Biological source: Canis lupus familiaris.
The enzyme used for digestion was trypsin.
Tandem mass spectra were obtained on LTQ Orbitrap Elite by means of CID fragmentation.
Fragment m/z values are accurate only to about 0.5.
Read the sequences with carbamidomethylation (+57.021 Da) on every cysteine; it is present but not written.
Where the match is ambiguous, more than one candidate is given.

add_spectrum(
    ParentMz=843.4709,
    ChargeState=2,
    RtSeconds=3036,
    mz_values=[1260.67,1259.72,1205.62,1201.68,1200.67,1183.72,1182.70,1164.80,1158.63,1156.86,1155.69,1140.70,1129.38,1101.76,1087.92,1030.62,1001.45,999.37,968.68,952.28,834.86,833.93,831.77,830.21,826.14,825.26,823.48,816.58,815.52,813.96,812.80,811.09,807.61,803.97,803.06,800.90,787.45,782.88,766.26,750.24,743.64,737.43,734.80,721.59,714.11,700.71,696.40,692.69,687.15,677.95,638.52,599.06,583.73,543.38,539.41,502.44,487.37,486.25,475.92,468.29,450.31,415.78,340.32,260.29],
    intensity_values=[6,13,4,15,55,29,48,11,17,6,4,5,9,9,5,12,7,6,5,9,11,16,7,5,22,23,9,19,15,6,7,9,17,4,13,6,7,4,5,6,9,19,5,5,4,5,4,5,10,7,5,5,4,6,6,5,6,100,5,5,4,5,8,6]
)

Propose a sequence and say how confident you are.
VTILTGASQDTIPELK - 99%

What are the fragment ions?
  260.29 y2
  468.29 y4-H2O
  486.25 y4
  487.37 y4 13C
  638.52 b7-H2O
  687.15 y13++
  743.64 y14++ or b8
  815.52 y7
  968.68 b10-H2O
  1030.62 y9
  1101.76 y10
  1140.70 y11-H2O
  1158.63 y11
  1182.70 b12-H2O
  1200.67 b12
  1201.68 b12 13C
  1259.72 y12
  1260.67 y12 13C

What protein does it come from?
Catechol O-methyltransferase (COMT, A0A8C0Z488), residues 307 to 322; it is shared, with other genes numbering 3.

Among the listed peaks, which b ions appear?
b12.